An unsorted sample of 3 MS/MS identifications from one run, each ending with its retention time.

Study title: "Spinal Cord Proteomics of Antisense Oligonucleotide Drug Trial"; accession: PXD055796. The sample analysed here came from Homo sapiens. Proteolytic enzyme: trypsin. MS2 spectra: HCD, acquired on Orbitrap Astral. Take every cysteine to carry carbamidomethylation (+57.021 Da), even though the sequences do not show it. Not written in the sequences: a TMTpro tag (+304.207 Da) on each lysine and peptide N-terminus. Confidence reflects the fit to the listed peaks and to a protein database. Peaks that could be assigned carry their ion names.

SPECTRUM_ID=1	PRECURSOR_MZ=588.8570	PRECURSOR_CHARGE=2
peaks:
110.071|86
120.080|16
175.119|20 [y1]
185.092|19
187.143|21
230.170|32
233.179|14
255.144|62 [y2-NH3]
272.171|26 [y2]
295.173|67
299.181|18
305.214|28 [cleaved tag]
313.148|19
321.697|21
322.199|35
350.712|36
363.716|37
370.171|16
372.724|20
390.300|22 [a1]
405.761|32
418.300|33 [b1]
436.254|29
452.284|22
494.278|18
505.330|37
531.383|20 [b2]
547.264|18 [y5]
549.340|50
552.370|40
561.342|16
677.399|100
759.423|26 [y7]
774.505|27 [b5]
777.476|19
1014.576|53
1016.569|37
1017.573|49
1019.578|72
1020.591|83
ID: ILVGSMPR
Est. probability: 0.99
Eluted at 6.5 min

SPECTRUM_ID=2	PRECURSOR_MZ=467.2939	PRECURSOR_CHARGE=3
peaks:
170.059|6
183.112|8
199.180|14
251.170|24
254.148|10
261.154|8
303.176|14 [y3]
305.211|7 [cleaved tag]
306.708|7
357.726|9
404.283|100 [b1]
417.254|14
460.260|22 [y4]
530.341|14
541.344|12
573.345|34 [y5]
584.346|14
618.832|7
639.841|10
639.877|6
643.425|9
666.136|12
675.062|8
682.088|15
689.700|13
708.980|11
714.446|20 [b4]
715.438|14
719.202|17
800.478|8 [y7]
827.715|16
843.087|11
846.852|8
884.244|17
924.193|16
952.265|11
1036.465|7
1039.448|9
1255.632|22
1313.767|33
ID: VPVNLLR(+0.98)AGR
Est. probability: 0.90
Eluted at 8.6 min

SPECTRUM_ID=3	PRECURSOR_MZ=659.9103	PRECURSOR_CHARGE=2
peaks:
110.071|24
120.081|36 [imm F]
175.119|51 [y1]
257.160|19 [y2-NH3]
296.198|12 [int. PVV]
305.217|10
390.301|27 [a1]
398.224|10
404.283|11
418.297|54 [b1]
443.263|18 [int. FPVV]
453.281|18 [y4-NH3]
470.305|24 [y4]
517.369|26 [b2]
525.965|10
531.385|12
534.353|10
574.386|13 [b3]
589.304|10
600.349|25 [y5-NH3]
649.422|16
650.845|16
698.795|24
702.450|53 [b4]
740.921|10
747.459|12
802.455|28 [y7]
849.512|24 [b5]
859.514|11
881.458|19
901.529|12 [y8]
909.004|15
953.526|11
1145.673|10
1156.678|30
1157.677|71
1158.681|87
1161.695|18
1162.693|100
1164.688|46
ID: LVGQFPVVR
Est. probability: 0.99
Eluted at 8.7 min